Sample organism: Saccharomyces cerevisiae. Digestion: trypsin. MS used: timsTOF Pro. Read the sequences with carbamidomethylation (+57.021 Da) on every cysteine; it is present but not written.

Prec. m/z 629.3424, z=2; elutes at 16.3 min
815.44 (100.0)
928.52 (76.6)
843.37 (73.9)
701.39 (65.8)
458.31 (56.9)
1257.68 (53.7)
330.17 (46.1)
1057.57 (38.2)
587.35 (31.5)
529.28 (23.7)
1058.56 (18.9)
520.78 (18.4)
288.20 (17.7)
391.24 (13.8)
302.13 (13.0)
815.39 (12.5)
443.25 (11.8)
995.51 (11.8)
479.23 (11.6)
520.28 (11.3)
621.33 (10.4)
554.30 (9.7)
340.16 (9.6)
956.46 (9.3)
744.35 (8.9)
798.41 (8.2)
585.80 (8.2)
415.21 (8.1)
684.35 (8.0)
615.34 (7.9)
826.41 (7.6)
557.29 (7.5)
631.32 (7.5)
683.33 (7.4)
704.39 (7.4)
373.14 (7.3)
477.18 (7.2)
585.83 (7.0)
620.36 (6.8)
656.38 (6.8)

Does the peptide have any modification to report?
Modifications to report: none.

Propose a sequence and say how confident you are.
SIELNNEGILR (prob. 99%)

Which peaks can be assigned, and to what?
y2 = 288.20; b3 = 330.17; b4 = 443.25; y4 = 458.31; y9-18^2 = 520.28; y9^2 = 529.28; b5 = 557.29; y10^2 = 585.83; y5 = 587.35; y6 = 701.39; y7-17 = 798.41; y7 = 815.44; y8 = 928.52; y9 = 1057.57; precursor = 1257.68

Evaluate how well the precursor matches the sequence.
m/z (calc) = 629.3435; error = -1.8 ppm.

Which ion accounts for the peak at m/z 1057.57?
Ion y9 is the peak at m/z 1057.57: the last 9 residues (ELNNEGILR), charge 1+.

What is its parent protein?
Oxysterol-binding protein homolog 3 (OSH3, P38713), residues 775 to 785.